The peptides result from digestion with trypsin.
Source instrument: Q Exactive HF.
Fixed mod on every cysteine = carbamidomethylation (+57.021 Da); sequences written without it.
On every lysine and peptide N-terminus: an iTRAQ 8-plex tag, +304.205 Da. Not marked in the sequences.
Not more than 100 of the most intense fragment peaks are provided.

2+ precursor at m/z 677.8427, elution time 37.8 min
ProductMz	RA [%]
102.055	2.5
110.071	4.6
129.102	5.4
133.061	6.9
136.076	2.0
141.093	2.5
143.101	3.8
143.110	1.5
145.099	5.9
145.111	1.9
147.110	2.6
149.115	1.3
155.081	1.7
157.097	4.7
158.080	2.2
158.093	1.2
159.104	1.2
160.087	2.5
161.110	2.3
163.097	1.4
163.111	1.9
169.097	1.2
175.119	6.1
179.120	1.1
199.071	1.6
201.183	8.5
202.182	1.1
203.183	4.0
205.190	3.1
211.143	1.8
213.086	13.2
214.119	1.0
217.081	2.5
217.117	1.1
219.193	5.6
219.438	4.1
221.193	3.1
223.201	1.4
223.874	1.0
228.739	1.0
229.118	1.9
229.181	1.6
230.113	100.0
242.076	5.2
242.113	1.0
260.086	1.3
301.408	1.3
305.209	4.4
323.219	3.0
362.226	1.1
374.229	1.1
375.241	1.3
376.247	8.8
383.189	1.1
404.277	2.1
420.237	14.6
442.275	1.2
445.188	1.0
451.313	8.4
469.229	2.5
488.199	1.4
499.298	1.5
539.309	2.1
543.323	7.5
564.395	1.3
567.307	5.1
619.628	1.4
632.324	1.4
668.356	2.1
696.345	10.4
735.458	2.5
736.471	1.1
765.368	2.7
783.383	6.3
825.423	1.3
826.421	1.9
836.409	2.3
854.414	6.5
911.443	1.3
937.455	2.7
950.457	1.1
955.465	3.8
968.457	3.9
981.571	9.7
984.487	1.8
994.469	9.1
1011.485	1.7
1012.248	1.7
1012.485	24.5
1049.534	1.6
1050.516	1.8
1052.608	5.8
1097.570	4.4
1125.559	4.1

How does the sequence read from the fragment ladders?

The precursor has m/z 677.8427 and charge 2+, which gives a neutral mass of 1353.671 Da.

b series, N-terminal end first, starting from the mass of a proton (1.007):
b1 420.237: +419.230 = D with the terminal +304.21
b2 567.307: +147.070 = F
b3 696.345: +129.038 = E
b4 783.383: +87.038 = S
b5 854.414: +71.031 = A
b6 955.465: +101.051 = T
b7 1012.485: +57.020 = G
b8 1125.559: +113.074 = L/I
Beyond the last b ion, up to the whole peptide (MH+, less water): 211.11 = maybe N + P; order not shown

Sequence with mass gaps: DFESATGL{211.11}. Read L as L or I.

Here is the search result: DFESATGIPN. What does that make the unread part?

211.11: PN, 211.096 by calculation
Calculated mass 1353.672 Da; observed 1353.671 Da.

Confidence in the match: 99%
Labelled peaks:
230.113: y2+
1012.485: b7+
420.237: b1+
213.086: y2-NH3+
696.345: b3+
994.469: b7-H2O+
133.061: y1+
854.414: b5+
783.383: b4+
567.307: b2+
1097.570: a8+
305.209: tag ion
1125.559: b8+
955.465: b6+
765.368: b4-H2O+
937.455: b6-H2O+
102.055: imm(E)
217.081: internal ES
836.409: b5-H2O+
668.356: a3+
539.309: a2+
826.421: a5+
211.143: internal IP
984.487: a7+
199.071: internal ES-H2O
383.189: y4-NH3+